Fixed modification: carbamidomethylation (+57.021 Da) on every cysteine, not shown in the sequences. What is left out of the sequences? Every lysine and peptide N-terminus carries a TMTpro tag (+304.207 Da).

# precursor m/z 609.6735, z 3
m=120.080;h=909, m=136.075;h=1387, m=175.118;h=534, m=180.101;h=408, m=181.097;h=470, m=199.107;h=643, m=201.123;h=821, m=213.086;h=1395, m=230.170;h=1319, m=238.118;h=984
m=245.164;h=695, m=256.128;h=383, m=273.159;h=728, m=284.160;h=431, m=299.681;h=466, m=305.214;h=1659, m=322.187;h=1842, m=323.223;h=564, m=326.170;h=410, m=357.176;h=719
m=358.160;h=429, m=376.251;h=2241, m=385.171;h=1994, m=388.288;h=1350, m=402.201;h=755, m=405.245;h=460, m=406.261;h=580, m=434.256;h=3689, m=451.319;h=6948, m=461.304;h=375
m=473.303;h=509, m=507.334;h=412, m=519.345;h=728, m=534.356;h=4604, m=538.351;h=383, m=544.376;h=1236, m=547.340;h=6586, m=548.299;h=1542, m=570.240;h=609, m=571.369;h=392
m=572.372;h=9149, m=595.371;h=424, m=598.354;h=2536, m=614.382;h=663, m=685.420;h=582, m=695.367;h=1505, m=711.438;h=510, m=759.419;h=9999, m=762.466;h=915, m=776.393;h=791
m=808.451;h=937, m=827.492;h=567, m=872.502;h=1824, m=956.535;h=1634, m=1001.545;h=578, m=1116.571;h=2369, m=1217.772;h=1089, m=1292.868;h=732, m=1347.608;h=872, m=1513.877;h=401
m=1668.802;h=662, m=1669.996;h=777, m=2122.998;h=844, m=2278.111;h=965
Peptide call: ELPDLEDLM(ox)K
Estimated probability: 99%
Molecular formula: C68[13C]14H137N13[15N]4O26S
Theoretical neutral mass: 1825.9992 Da
Precursor mass error: -0.3 ppm
Matched intensity: 51%
Protein: Glyoxalase domain-containing protein 4 (Glod4, Q9CPV4)
Location: 210-219
Neutral mass: 1825.999 Da
Order not fixed by the main ion series: P3-D4
Fragment assignments: y1 = 451.32, y2 = 598.35, y2²⁺ = 299.68, y3 = 711.44, b1 = 434.26, b2 = 547.34, b4 = 759.42, b5 = 872.50, b6 = 1001.55, b7 = 1116.57, y2-CH4SO = 534.36, y4-CH4SO = 762.47, y4-H2O = 808.45, a1 = 406.26, a2 = 519.35, int PD = 213.09, int LPD = 326.17, int DLE = 358.16, int PDLED = 570.24, cleaved tag = 305.21

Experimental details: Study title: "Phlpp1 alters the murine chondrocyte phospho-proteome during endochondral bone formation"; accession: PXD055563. Organism(s): Mus musculus. The protein sample was treated with trypsin for digestion. The mass spectrometer was Orbitrap Fusion Lumos.